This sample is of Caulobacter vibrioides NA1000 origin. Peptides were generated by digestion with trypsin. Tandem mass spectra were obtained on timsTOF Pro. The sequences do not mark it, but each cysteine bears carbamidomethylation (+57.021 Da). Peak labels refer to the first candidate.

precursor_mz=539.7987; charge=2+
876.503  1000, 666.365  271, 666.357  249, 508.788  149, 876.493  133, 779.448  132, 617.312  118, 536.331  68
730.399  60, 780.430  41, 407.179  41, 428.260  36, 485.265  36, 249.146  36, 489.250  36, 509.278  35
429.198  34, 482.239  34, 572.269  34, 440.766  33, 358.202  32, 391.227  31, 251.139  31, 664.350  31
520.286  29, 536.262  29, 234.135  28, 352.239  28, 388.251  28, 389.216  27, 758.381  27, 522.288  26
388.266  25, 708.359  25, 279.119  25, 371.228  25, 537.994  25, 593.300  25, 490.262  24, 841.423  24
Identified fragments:
y(3) 388.251
y(5) 666.365
y(6) 779.448
y(7) 876.503
y(3)-NH3 371.228
FQI internal 389.216
PLMF internal 489.250
PLMFQ internal 617.312
PLMFQI internal 730.399
ID: TTPLMFQIK
Estimated probability: 98%
Next best: -
Formula: C50H83N11O13S; Calculated monoisotopic mass: 1077.5893 Da; Error: -5.9 ppm; Share of listed intensity explained: 54%; Cleavages seen: 4 of 8; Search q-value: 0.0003; Protein: DUF599 domain-containing protein (CCNA_01070, A0A0H3C5G8); Taxon: Caulobacter vibrioides; Order not fixed by the main ion series: M5-F6, Q7-K9